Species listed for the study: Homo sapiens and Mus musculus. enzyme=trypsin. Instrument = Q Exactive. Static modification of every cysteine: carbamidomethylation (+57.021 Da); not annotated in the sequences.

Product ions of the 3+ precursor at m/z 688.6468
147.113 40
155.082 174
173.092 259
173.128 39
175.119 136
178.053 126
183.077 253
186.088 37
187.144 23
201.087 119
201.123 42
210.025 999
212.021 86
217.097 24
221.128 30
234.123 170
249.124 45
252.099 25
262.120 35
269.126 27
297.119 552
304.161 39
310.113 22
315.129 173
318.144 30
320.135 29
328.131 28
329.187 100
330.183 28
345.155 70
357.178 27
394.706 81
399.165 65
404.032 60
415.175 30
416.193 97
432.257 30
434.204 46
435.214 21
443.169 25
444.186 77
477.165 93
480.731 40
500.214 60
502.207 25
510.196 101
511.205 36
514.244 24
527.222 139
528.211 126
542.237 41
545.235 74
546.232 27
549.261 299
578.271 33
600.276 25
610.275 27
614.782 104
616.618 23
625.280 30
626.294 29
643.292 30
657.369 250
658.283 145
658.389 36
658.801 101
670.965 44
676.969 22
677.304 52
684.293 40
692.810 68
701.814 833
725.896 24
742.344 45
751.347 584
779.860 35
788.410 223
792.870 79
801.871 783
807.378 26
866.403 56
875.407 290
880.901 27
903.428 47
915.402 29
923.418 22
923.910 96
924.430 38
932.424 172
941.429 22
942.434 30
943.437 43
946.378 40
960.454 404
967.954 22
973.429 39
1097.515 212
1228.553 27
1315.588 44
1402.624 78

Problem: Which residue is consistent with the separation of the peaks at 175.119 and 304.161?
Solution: Between the peaks lies a gap of 129.042, matching glutamate (E), for which the residue mass is 129.043.

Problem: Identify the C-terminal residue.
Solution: Arginine, written R.

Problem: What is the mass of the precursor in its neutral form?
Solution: It is 2062.919 Da, since (m/z − 1.00728) × 3 gives that value.

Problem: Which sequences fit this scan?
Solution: EANFTVSSMHGDMPQKER
ID confidence: 0.99

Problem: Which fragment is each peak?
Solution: a2 at 173.092 | internal TV-CO at 173.128 | y1 at 175.119 | b2-H2O at 183.077 | internal AN at 186.088 | b2 at 201.087 | internal TV at 201.123 | internal FT-CO at 221.128 | internal NF-CO at 234.123 | internal FT at 249.124 | internal NF at 262.120 | b3-H2O at 297.119 | y2 at 304.161 | internal HGD at 310.113 | b3 at 315.129 | y5++ at 329.187 | y6++ at 394.706 | y3 at 432.257 | internal ANFT at 434.204 | internal SSMH at 443.169 | b4-H2O at 444.186 | y8++ at 480.731 | b5-H2O at 545.235 | y9++ at 549.261 | y10++ at 614.782 | y5 at 657.369 | y12-H2O++ at 692.810 | y12++ at 701.814 | y13-H2O++ at 742.344 | y13++ at 751.347 | y6 at 788.410 | y14-H2O++ at 792.870 | y14++ at 801.871 | y15-H2O++ at 866.403 | y15++ at 875.407 | b16++ at 880.901 | y7 at 903.428 | y16-H2O++ at 923.418 | y16-NH3++ at 923.910 | y16++ at 932.424 | y8-H2O at 942.434 | y8-NH3 at 943.437 | y8 at 960.454 | y17++ at 967.954 | y9 at 1097.515 | y10 at 1228.553 | y11 at 1315.588 | y12 at 1402.624

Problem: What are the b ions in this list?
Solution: b2, b3 and b16.

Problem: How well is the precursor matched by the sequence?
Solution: A theoretical m/z of 688.6473 puts the error at -0.7 ppm.